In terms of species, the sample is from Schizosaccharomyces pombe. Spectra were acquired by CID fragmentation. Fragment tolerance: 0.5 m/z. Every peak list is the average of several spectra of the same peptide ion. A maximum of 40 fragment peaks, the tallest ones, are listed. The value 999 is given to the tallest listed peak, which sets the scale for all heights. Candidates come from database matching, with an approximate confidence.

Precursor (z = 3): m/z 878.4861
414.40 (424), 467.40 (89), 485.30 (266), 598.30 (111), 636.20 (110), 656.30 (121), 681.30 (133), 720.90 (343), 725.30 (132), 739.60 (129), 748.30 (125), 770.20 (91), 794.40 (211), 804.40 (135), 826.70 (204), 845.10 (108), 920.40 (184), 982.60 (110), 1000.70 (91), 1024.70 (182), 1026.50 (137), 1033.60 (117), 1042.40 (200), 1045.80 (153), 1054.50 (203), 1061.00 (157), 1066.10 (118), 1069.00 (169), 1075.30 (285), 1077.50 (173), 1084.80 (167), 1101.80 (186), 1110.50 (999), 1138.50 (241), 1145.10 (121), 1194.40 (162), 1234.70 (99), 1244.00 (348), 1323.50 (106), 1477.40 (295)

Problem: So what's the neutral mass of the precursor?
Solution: A neutral mass of 2632.436 Da follows from (m/z − 1.00728) × 3.

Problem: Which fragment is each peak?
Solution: y_4 = 414.40, y_5 = 485.30, y_6 = 598.30, y_11 = 1138.50, y_13^2+ = 656.30, y_15^2+ = 770.20, y_16^2+ = 826.70, y_18^2+ = 920.40, y_20^2+ = 1033.60, y_21^2+ = 1069.00, b_6 = 681.30, b_7 = 794.40, b_9 = 982.60, b_12 = 1323.50, b_14^2+ = 748.30, b_20^2+ = 1075.30, b_21^2+ = 1110.50, b_24^2+ = 1244.00, b_10-H2O = 1077.50, b_14-H2O^2+ = 739.60, b_16-H2O^2+ = 845.10, b_20-H2O^2+ = 1066.10, b_21-H2O^2+ = 1101.80, y_10 or y_20-H2O^2+ = 1024.70

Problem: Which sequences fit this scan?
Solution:
  GYYLAIISTIVETANPLSEIAPGLK	confident

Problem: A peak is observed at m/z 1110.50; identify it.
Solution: Assignment for m/z 1110.50: b_21^2+, i.e. the first 21 residues (GYYLAIISTIVETANPLSEIA), charge 2+.